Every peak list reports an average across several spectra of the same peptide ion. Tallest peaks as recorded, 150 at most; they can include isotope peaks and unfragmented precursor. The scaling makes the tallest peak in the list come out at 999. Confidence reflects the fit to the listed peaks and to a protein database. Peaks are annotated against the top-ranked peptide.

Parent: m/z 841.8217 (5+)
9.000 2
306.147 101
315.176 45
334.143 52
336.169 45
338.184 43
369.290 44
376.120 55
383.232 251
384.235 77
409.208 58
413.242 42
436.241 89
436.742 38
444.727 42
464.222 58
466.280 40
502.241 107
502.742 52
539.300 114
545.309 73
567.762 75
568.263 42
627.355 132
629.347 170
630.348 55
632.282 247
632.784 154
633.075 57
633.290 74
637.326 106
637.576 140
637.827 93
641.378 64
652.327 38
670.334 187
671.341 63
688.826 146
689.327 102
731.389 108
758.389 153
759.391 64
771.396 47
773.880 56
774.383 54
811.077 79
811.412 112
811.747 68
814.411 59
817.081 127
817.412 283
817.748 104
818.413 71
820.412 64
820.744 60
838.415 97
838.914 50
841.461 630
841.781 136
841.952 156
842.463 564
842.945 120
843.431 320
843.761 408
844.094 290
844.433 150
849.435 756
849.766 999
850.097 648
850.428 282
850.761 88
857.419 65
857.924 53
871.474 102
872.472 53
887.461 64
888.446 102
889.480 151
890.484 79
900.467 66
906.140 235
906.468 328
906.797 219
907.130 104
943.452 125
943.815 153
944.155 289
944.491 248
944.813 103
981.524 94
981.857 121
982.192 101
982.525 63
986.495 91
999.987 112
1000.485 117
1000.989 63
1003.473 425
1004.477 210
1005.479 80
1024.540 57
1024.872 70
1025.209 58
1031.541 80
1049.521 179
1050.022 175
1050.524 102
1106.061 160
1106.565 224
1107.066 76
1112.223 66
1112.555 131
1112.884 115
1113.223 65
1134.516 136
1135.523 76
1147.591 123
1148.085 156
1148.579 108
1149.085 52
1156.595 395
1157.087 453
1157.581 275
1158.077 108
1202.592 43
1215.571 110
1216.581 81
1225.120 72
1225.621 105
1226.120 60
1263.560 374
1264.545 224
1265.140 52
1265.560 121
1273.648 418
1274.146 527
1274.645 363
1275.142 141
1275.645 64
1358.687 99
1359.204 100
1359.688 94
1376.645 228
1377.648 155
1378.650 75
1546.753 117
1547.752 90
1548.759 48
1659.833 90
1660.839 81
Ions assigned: 338.184 [y(2) +YR], 466.280 [y(3) +K], 629.347 [y(4) +Y], 315.176 [y(4)²⁺], 758.389 [y(5) +E], 871.474 [y(6) +I], 436.241 [y(6)²⁺], 986.495 [y(7) +D], 1215.571 [y(9) +ND], 857.419 [y(13)²⁺], 943.452 [y(15)²⁺ +GD], 999.987 [y(16)²⁺ +L], 1049.521 [y(17)²⁺ +V], 1106.061 [y(18)²⁺ +I], 1156.595 [y(19)²⁺ +T], 771.396 [y(19)³⁺], 1225.120 [y(20)²⁺ +H], 817.081 [y(20)³⁺], 1273.648 [y(21)²⁺ +P], 849.435 [y(21)³⁺], 1358.687 [y(23)²⁺ +GI], 906.140 [y(23)³⁺], 981.524 [y(25)³⁺ +LI], 1024.540 [y(26)³⁺ +E], 539.300 [b(5)], 670.334 [b(6) +M], 817.412 [b(7) +F], 409.208 [b(7)²⁺], 888.446 [b(8) +A], 444.727 [b(8)²⁺], 1003.473 [b(9) +D], 502.241 [b(9)²⁺], 1134.516 [b(10) +M], 567.762 [b(10)²⁺], 1263.560 [b(11) +E], 632.282 [b(11)²⁺], 1376.645 [b(12) +L], 688.826 [b(12)²⁺], 1546.753 [b(14) +IG], 773.880 [b(14)²⁺], 1659.833 [b(15) +I], 1112.223 [b(30)³⁺], 1147.591 [y(19)-H2O²⁺], 1265.140 [y(21)-NH3²⁺], 652.327 [b(6)-H2O], 334.143 [internal FAD], 336.169 [internal PHT], 376.120 [internal DME], 384.235 [internal RNL], 413.242 [internal ELIG], 436.742 [y(6)²⁺+i], 502.742 [b(9)²⁺+i], 568.263 [b(10)²⁺+i], 630.348 [y(4)+i], 632.784 [b(11)²⁺+i], 633.290 [b(11)²⁺+2i], 671.341 [b(6)+i], 689.327 [b(12)²⁺+i], 759.391 [y(5)+i], 774.383 [b(14)²⁺+i], 818.413 [b(7)+i], 849.766 [y(21)³⁺+i], 850.097 [y(21)³⁺+2i], 850.428 [y(21)³⁺+3i], 857.924 [y(13)²⁺+i], 872.472 [y(6)+i], 906.468 [y(23)³⁺+i], 906.797 [y(23)³⁺+2i], 907.130 [y(23)³⁺+3i], 981.857 [y(25)³⁺+i], 982.192 [y(25)³⁺+2i], 982.525 [y(25)³⁺+3i], 1000.485 [y(16)²⁺+i], 1000.989 [y(16)²⁺+2i], 1004.477 [b(9)+i], 1005.479 [b(9)+2i], 1024.872 [y(26)³⁺+i], 1025.209 [y(26)³⁺+2i], 1050.022 [y(17)²⁺+i], 1050.524 [y(17)²⁺+2i], 1106.565 [y(18)²⁺+i], 1107.066 [y(18)²⁺+2i], 1112.555 [b(30)³⁺+i], 1112.884 [b(30)³⁺+2i], 1113.223 [b(30)³⁺+3i], 1135.523 [b(10)+i], 1148.085 [y(19)-H2O²⁺+i], 1148.579 [y(19)-H2O²⁺+2i], 1149.085 [y(19)-H2O²⁺+3i], 1157.087 [y(19)²⁺+i], 1157.581 [y(19)²⁺+2i], 1158.077 [y(19)²⁺+3i], 1216.581 [y(9)+i], 1225.621 [y(20)²⁺+i], 1226.120 [y(20)²⁺+2i], 1264.545 [b(11)+i], 1265.560 [b(11)+2i], 1274.146 [y(21)²⁺+i], 1274.645 [y(21)²⁺+2i], 1275.142 [y(21)²⁺+3i], 1359.204 [y(23)²⁺+i], 1359.688 [y(23)²⁺+2i], 1377.648 [b(12)+i], 1378.650 [b(12)+2i], 1547.752 [b(14)+i], 1548.759 [b(14)+2i], 1660.839 [b(15)+i]
Possible identities:
1. ERPGVMFADMELIGIPHTIVLGDRNLDNDDIEYKYR | 99%
PTMs: none
Chemical formula: C185H290N50O58S2
Monoisotopic mass: 4204.0721 Da
Matched intensity: 72%
Bonds covered: 25 of 35
Protein: Proline--tRNA ligase (proS, P16659)
Location: 514-549
Protein's organism: Escherichia coli

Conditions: In terms of species, the sample is from Escherichia coli. Peptides were fragmented with HCD.